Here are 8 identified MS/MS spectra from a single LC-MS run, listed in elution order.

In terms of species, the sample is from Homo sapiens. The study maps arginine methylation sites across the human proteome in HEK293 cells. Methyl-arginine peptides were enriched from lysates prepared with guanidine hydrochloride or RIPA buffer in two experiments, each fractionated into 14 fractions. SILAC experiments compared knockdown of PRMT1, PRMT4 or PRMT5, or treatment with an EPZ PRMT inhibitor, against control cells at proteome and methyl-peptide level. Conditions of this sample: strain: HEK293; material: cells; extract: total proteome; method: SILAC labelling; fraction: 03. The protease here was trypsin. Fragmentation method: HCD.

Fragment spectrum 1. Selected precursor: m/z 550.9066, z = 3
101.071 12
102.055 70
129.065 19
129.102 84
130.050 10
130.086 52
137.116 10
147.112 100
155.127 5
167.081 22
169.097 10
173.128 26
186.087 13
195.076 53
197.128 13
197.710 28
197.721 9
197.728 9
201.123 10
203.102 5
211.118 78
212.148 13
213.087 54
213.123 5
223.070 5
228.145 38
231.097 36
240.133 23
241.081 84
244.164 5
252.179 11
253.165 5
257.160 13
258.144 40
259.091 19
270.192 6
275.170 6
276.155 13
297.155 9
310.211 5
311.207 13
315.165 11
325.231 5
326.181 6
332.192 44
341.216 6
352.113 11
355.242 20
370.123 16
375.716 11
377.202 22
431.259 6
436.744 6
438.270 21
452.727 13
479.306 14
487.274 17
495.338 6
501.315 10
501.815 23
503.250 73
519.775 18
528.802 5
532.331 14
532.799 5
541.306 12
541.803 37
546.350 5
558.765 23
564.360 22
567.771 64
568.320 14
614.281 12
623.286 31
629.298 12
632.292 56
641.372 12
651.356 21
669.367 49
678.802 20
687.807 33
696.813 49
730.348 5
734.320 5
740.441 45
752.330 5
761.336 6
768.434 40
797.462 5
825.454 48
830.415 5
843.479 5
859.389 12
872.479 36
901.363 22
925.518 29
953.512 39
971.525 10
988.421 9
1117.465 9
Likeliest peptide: EEEEETNRQETEK (confidence 99%)
Observed mass: 1649.698 Da
Peak labels: 147.112 y1, 129.102 y1-H2O, 241.081 b2-H2O, 503.250 y8++, 102.055 a1, 567.771 y9++, 632.292 y10++, 130.086 y1-NH3, 696.813 y11++, 258.144 y2-H2O, 231.097 a2, 687.807 y11-H2O++, 623.286 y10-H2O++, 558.765 y9-H2O++, 377.202 y3, 259.091 b2, 370.123 b3-H2O, 452.727 y7++, 276.155 y2, 101.071 immonium Q, 761.336 y12++, 752.330 y12-H2O++

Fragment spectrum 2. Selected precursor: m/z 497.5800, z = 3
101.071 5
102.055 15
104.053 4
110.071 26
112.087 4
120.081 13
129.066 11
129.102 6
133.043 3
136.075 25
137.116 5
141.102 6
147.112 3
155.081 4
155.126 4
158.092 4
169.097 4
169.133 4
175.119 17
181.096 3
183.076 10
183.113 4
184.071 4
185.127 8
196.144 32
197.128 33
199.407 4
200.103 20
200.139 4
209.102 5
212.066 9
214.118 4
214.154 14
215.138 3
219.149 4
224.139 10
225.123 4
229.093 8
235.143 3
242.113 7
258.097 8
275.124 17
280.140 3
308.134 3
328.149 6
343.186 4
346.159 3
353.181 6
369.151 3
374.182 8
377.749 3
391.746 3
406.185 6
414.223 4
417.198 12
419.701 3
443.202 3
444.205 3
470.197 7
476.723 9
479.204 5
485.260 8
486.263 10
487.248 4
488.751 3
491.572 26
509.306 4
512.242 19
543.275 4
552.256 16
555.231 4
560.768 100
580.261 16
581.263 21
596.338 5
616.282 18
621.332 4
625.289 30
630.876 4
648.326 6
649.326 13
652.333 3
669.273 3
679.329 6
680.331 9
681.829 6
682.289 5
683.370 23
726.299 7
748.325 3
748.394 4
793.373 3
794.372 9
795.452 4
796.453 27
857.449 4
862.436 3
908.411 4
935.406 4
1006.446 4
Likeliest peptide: QIEPANREFC(cam)AR (confidence 90%)
Observed mass: 1489.718 Da
Peak labels: 560.768 y9++, 625.289 y10++, 491.572 precursor-H2O+++, 512.242 y8++, 616.282 y10-H2O++, 175.119 y1, 552.256 y9-NH3++, 102.055 immonium E, 214.154 a2, 120.081 immonium F, 417.198 y10+++, 224.139 b2-H2O, 476.723 y7++, 374.182 y9+++, 353.181 b3-H2O, 406.185 y3, 681.829 y11++, 101.071 a1, 935.406 y7-NH3, 225.123 b2-NH3, 112.087 immonium R-NH3, 158.092 y1-NH3, 1006.446 y8-NH3, 543.275 b9++, 419.701 y6++, 133.043 immonium C(cam)

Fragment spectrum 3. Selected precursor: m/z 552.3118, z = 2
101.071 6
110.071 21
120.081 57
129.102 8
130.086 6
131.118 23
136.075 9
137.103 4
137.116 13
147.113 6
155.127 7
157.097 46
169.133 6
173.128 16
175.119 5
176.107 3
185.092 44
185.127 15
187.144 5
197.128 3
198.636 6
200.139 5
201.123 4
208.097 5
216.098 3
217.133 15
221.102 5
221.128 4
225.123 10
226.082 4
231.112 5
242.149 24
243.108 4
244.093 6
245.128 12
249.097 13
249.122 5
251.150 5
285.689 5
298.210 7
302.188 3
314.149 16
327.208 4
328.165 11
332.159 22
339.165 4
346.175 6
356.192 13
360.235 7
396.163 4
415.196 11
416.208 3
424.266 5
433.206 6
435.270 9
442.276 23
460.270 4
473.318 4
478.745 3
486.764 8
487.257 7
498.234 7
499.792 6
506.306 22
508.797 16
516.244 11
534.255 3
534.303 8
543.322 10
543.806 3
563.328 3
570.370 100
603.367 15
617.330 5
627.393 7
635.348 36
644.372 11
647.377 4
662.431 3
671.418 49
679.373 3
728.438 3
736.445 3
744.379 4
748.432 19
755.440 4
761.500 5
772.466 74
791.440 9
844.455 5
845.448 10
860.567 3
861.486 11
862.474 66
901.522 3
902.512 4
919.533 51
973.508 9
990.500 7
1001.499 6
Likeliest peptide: SPFTTPIGRK (confidence 99%)
Observed mass: 1102.609 Da
Peak labels: 570.370 y5, 772.466 y7, 120.081 immonium F, 919.533 y8, 671.418 y6, 157.097 a2, 185.092 b2, 332.159 b3, 314.149 b3-H2O, 508.797 y9++, 217.133 int(PF-CO), 245.128 int(PF), 516.244 b5-H2O, 328.165 int(PFT-H2O), 415.196 b4-H2O, 129.102 y1-H2O, 360.235 y3, 433.206 b4, 499.792 y9-H2O++, 147.113 y1, 346.175 int(PFT), 130.086 y1-NH3, 249.122 int(FT), 231.112 int(FT-H2O), 424.266 int(PIGR), 285.689 y5++, 460.270 y8++, 755.440 y7-NH3, 473.318 y4, 327.208 y6-H2O++, 221.128 int(FT-CO), 902.512 y8-NH3, 534.255 b5, 901.522 y8-H2O

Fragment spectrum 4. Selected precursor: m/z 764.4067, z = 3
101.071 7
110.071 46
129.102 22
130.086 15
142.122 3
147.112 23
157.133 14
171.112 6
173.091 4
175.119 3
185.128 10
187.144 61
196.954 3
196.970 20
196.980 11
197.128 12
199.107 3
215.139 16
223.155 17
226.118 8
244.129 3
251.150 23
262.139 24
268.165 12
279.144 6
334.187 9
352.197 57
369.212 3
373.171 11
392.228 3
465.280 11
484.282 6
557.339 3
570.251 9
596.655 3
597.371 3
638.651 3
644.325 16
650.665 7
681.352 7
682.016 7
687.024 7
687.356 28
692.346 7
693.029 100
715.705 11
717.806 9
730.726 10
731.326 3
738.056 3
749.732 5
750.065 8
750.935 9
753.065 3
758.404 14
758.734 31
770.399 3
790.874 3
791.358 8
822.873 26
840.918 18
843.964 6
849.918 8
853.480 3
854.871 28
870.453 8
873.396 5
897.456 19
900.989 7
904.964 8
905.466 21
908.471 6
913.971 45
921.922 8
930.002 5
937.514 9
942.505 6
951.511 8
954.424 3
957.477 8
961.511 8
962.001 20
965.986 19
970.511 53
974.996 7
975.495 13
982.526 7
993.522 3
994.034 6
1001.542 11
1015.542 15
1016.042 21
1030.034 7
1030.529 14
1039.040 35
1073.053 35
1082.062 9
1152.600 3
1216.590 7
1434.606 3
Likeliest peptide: TIHLSSIRPPRLEGENTQDK (confidence 99%)
Observed mass: 2290.198 Da
Peak labels: 693.029 y18+++, 187.144 a2, 352.197 b3, 970.511 y17++, 110.071 immonium H, 913.971 y16++, 1073.053 b19++, 1039.040 y18++, 758.734 precursor-NH3+++, 262.139 y2, 251.150 int(IH), 147.112 y1, 129.102 y1-H2O, 1016.042 b18++ isotope, 962.001 y17-NH3++, 223.155 int(IH-CO), 215.139 b2, 130.086 y1-NH3, 1015.542 b18++, 758.404 precursor-H2O+++, 1030.529 y18-NH3++, 197.128 b2-H2O, 465.280 b4, 373.171 y3-NH3, 730.726 y19+++, 750.935 b13++, 334.187 b3-H2O, 904.964 y16-H2O++, 791.358 y7, 961.511 y17-H2O++, 870.453 y15++, 951.511 b17++, 101.071 immonium Q, 1030.034 y18-H2O++, 900.989 b16++, 692.346 y12++, 843.964 b15++, 942.505 b17-H2O++, 244.129 y2-H2O, 770.399 y13++

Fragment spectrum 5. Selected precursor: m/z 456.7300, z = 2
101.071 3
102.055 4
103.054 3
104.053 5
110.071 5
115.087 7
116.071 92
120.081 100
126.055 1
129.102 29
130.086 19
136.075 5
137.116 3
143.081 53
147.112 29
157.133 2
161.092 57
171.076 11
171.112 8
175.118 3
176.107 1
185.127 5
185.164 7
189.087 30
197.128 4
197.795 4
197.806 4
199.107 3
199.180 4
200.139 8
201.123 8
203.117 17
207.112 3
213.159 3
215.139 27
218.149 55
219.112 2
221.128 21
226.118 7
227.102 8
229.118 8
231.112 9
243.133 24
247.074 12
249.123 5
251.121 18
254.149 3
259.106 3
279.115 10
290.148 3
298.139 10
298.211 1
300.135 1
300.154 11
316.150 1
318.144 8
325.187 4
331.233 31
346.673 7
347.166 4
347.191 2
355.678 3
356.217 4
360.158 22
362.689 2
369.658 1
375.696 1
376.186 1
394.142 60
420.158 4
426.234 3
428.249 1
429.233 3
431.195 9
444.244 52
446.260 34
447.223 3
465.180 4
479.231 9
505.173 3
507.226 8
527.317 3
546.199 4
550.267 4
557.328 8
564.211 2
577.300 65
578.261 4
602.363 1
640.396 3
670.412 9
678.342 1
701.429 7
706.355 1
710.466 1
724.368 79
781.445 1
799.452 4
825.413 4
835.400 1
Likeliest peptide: STFMDLAK (confidence 90%)
Observed mass: 911.445 Da
Peak labels: 120.081 immonium F, 724.368 y6, 577.300 y5, 394.142 int(FMD), 161.092 a2, 218.149 y2, 446.260 y4, 331.233 y3, 189.087 b2, 147.112 y1, 129.102 y1-H2O, 360.158 int(MDL), 221.128 int(TF-CO), 130.086 y1-NH3, 251.121 int(FM-CO), 247.074 int(MD), 300.154 int(DLA), 171.076 b2-H2O, 279.115 int(FM), 231.112 int(TF-H2O), 431.195 int(MDLA), 507.226 int(FMDL), 318.144 b3-H2O, 200.139 y2-H2O, 201.123 y2-NH3, 229.118 int(DL), 185.127 int(LA), 104.053 immonium M, 249.123 int(TF), 825.413 y7, 429.233 y4-NH3, 564.211 b5-H2O, 157.133 int(LA-CO), 362.689 y6++, 428.249 y4-H2O, 706.355 y6-H2O

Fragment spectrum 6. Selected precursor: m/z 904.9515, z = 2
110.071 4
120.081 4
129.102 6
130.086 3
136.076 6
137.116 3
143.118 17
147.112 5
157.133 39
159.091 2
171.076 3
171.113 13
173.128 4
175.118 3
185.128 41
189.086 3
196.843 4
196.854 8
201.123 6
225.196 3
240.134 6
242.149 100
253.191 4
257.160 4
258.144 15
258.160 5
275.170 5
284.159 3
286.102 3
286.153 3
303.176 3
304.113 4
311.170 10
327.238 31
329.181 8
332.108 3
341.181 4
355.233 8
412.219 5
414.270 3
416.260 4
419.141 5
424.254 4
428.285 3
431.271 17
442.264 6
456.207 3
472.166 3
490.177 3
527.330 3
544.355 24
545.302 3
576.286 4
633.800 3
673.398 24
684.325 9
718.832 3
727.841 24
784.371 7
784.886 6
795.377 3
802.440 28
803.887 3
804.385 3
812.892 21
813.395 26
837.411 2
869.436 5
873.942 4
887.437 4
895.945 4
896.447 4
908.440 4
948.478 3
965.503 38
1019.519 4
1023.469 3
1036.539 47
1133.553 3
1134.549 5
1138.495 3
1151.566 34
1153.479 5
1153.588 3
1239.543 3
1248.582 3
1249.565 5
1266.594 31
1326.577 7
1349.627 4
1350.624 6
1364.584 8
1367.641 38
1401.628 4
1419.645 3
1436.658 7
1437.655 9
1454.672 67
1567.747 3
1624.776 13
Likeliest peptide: ALGLSTDDAYEELRQK (confidence 99%)
Observed mass: 1807.888 Da
Peak labels: 242.149 b3, 1454.672 y12, 1036.539 y8, 185.128 b2, 157.133 a2, 965.503 y7, 1367.641 y11, 1151.566 y9, 1266.594 y10, 327.238 a4, 802.440 y6, 813.395 y14++ isotope, 673.398 y5, 544.355 y4, 727.841 y12++, 812.892 y14++, 143.118 int(LG-CO), 431.271 y3, 258.144 y2-NH3, 1624.776 y14, 171.113 int(LG), 1437.655 y12-NH3, 684.325 y11++, 355.233 b4, 1436.658 y12-H2O, 129.102 y1-H2O, 1350.624 y11-NH3, 136.076 immonium Y, 201.123 int(LS), 442.264 b5, 275.170 y2, 419.141 int(STDD), 147.112 y1, 1249.565 y10-NH3, 869.436 y15++, 1134.549 y9-NH3, 896.447 precursor-NH3++, 257.160 y2-H2O, 576.286 y9++, 1349.627 y11-H2O, 173.128 int(LS-CO), 424.254 b5-H2O, 304.113 int(STD), 1019.519 y8-NH3, 895.945 precursor-H2O++, 1248.582 y10-H2O, 633.800 y10++, 332.108 int(TDD), 286.102 int(STD-H2O), 718.832 y12-H2O++, 1567.747 y13, 527.330 y4-NH3, 804.385 y14-NH3++, 948.478 y7-NH3, 414.270 a5, 189.086 int(ST), 130.086 y1-NH3, 803.887 y14-H2O++, 171.076 int(ST-H2O), 1133.553 y9-H2O

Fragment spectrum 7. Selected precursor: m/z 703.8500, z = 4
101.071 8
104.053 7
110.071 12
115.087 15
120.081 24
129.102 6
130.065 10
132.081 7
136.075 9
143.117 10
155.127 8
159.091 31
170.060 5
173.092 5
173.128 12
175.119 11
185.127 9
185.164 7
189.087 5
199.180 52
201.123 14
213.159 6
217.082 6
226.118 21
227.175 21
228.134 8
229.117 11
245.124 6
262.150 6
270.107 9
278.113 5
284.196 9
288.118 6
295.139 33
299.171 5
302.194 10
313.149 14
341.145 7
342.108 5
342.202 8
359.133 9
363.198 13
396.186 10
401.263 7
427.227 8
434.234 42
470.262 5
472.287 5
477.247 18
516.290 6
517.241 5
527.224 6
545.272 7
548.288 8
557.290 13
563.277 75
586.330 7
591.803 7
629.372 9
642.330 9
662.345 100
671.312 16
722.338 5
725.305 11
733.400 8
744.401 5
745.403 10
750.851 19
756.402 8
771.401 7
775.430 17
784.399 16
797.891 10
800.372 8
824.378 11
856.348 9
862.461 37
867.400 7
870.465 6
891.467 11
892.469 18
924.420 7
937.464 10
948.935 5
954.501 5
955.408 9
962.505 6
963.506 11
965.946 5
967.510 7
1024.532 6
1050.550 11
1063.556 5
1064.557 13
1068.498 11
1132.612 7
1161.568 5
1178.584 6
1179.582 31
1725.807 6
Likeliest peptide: WGDSVLLVDLTHEEMPQSIVEATSR (confidence 99%)
Observed mass: 2811.371 Da
Peak labels: 662.345 y6, 563.277 y5, 434.234 y4, 862.461 y8, 295.139 int(PQS-H2O), 159.091 immonium W, 775.430 y7, 313.149 int(PQS), 363.198 y3, 110.071 immonium H, 175.119 y1, 797.891 b14++, 359.133 b3, 101.071 immonium Q, 342.202 int(IVE), 104.053 immonium M, 545.272 y5-H2O, 771.401 b7, 870.465 b8, 1725.807 b15, 527.224 b5-H2O, 245.124 y2-NH3, 262.150 y2

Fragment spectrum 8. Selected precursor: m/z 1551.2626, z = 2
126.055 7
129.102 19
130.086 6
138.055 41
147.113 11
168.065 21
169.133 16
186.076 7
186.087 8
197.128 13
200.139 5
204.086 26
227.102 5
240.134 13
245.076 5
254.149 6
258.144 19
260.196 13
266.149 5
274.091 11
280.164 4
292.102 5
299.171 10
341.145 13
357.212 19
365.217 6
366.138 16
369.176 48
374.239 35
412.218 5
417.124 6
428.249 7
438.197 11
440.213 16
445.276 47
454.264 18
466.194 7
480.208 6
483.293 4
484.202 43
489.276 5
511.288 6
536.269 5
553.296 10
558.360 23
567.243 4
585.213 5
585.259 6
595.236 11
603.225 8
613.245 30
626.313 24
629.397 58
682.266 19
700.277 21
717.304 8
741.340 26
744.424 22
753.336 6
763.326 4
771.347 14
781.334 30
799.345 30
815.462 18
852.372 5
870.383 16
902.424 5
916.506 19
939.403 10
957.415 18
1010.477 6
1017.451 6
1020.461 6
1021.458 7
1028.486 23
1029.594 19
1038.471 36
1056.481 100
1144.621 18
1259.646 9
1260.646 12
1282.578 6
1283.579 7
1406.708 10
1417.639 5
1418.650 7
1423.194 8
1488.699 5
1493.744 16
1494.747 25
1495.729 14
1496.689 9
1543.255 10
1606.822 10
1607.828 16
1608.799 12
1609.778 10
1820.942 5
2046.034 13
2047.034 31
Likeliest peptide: KEPVGDDESVPENVLSFDDLTADALANLK (confidence 99%)
Observed mass: 3100.511 Da
Peak labels: 1056.481 b10, 629.397 y6, 369.176 int(PVGD), 445.276 y4, 484.202 int(PVGDD), 1038.471 b10-H2O, 374.239 y3, 2047.034 y19 isotope, 613.245 int(PVGDDE), 741.340 b7, 1494.747 y14 isotope, 626.313 b6, 1028.486 a10, 558.360 y5, 744.424 y7, 129.102 y1-H2O, 916.506 y9, 258.144 b2, 1029.594 y10, 357.212 y3-NH3, 454.264 b4, 957.415 b9, 1144.621 y11, 815.462 y8, 1607.828 y15 isotope, 1493.744 y14, 440.213 int(VPEN), 870.383 b8, 169.133 int(PV-CO), 2046.034 y19, 260.196 y2, 240.134 b2-H2O, 341.145 int(PEN), 197.128 int(PV), 1260.646 y12 isotope, 147.113 y1, 939.403 b9-H2O, 1406.708 y13, 553.296 int(PENVL), 299.171 int(LAN), 1606.822 y15, 1259.646 y12, 186.087 int(AN), 428.249 y4-NH3, 1283.579 b12 isotope, 254.149 int(PVG), 1282.578 b12, 511.288 b5, 417.124 int(GDDE), 130.086 y1-NH3, 227.102 int(EP), 245.076 int(DE), 852.372 b8-H2O, 483.293 a5